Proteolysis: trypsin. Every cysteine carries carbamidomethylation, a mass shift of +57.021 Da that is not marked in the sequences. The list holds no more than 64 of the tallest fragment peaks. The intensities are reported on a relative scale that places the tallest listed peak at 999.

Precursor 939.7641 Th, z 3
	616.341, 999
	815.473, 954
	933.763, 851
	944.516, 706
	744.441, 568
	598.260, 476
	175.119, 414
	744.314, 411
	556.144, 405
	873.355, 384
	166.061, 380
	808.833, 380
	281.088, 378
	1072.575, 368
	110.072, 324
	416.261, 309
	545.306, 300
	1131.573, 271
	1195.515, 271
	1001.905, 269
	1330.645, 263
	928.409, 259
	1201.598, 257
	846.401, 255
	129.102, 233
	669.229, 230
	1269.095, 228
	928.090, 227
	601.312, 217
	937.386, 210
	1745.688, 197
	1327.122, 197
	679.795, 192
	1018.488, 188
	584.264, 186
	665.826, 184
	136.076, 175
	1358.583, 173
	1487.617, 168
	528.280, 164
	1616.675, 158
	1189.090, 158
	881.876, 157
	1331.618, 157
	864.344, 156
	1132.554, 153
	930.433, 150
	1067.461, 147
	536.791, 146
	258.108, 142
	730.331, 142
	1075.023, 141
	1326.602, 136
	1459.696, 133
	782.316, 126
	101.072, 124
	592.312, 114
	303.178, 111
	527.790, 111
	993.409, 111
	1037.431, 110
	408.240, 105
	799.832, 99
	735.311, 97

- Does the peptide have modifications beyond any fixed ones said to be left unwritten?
  Yes, record formylation on the N-terminus.

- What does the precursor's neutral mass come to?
  Neutral mass: 2816.270 Da; formula: (m/z − 1.00728) × 3.

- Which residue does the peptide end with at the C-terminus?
  Arginine, i.e. R.

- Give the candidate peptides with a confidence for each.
  [+27.9949]-HDCDLLREQYEEEQEAKAELQR, fairly confident

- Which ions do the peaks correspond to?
  175.12 (y1 +R), 303.18 (y2 +Q), 416.26 (y3 +L), 545.31 (y4 +E), 616.34 (y5 +A), 744.44 (y6 +K), 815.47 (y7 +A), 408.24 (y7++), 944.52 (y8 +E), 1072.58 (y9 +Q), 536.79 (y9++), 1201.60 (y10 +E), 601.31 (y10++), 1330.65 (y11 +E), 665.83 (y11++), 1459.70 (y12 +E), 1018.49 (y16++), 1075.02 (y17++ +L), 1131.57 (y18++ +L), 1189.09 (y19++ +D), 1269.10 (y20++ +C), 846.40 (y20+++), 1326.60 (y21++ +D), 166.06 (b1 +[+27.9949]-H), 281.09 (b2 +D), 556.14 (b4 +CD), 669.23 (b5 +L), 782.32 (b6 +L), 1067.46 (b8 +RE), 1195.52 (b9 +Q), 598.26 (b9++), 1358.58 (b10 +Y), 679.80 (b10++), 1487.62 (b11 +E), 744.31 (b11++), 1616.68 (b12 +E), 808.83 (b12++), 1745.69 (b13 +E), 873.36 (b13++), 937.39 (b14++ +Q), 1001.91 (b15++ +E), 1037.43 (b16++ +A), 528.28 (y4-NH3), 527.79 (y9-H2O++), 592.31 (y10-H2O++), 735.31 (b11-H2O++), 799.83 (b12-H2O++), 864.34 (b13-H2O++), 993.41 (b15-NH3++), 933.76 (parent-H2O+++), 258.11 (int. EQ), 101.07 (imm(Q)), 110.07 (imm(H)), 136.08 (imm(Y))